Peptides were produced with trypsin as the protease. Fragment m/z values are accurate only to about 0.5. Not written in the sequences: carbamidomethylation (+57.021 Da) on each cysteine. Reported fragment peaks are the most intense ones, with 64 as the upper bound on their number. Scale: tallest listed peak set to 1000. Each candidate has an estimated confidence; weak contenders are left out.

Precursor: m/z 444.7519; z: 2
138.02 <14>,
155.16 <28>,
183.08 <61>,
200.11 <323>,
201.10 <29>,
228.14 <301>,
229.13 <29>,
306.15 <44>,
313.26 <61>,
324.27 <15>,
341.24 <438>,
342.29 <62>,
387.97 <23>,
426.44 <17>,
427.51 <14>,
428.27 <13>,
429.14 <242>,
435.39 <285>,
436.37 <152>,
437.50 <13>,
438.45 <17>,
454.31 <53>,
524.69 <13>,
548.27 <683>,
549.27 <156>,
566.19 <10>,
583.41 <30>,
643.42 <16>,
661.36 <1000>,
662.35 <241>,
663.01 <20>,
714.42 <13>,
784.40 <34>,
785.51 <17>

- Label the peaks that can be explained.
  306.15 [y2], 548.27 [y4], 661.36 [y5], 387.97 [y6++], 228.14 [b2], 341.24 [b3], 454.31 [b4], 583.41 [b5], 714.42 [b6], 200.11 [a2], 313.26 [a3], 549.27 [y4 isotope], 662.35 [y5 isotope]

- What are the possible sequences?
  NLLLEMR [confident, 99%]

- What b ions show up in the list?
  b2, b3, b4, b5 and b6.